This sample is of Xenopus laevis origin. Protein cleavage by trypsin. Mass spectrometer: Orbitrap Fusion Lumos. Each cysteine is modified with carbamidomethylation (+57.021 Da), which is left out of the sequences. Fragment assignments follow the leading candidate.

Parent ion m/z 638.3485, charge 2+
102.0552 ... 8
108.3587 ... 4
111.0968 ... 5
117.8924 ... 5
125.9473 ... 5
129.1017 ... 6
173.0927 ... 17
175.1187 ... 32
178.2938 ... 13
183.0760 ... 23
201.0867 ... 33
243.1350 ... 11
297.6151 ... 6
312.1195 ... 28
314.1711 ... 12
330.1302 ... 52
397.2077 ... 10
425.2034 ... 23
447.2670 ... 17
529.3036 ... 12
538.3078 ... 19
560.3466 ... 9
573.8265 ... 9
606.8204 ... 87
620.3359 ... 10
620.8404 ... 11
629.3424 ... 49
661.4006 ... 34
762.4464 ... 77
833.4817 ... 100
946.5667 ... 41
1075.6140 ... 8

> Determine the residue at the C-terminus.
The residue is arginine (R).

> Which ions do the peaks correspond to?
102.0552: a1+, 173.0927: a2+, 175.1187: y1+, 183.0760: b2-H2O+, 201.0867: b2+, 243.1350: int(EL), 312.1195: b3-H2O+, 314.1711: int(AEL), 330.1302: b3+, 425.2034: b4-H2O+, 447.2670: y4+, 529.3036: y10-H2O++, 538.3078: y10++, 560.3466: y5+, 573.8265: y11++, 629.3424: p-H2O++, 661.4006: y6+, 762.4464: y7+, 833.4817: y8+, 946.5667: y9+, 1075.6140: y10+

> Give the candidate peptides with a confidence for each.
EAELATTLSGKR
How sure: very strong, 99%

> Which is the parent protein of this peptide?
Lamin-L(III) (lmnb3.S, Q32NH4), residues 144 to 155 (other genes whose proteins hold it: 1).

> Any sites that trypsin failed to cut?
1; cleavage was missed after K11.